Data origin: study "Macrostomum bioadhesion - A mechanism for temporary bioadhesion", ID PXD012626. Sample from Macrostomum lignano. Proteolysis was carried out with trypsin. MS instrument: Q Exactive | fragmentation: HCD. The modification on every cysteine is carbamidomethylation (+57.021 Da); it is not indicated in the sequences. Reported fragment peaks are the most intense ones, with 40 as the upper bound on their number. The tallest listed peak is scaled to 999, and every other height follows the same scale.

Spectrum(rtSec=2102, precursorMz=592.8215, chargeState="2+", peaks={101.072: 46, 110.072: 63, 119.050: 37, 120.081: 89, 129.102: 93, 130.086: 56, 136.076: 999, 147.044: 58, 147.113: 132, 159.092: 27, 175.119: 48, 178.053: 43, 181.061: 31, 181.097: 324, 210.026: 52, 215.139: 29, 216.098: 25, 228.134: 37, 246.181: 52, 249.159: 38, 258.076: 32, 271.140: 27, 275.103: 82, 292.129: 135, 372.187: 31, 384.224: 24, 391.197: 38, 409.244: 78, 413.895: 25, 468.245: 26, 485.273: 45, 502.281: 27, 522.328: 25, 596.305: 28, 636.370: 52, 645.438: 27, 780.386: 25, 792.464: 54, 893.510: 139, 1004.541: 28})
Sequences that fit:
- YQTGVNLYVK (near certain, 99%)
PTMs: none | Elemental formula: C55H85N13O16 | Monoisotopic mass: 1183.6237 Da | Intensity explained: 67% | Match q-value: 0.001 | Residues whose order the peaks leave open: Y1-Q2, G4-V5
Fragment matches: 101.072 (Q immonium), 129.102 (y1-H2O), 130.086 (y1-NH3), 136.076 (Y immonium), 147.113 (y1), 228.134 (int NL), 246.181 (y2), 271.140 (int GVN), 275.103 (b2-NH3), 292.129 (b2), 372.187 (int TGVN), 384.224 (int GVNL), 391.197 (int NLY), 409.244 (y3), 502.281 (y9-H2O^2+), 522.328 (y4), 636.370 (y5), 792.464 (y7), 893.510 (y8), 1004.541 (y9-NH3)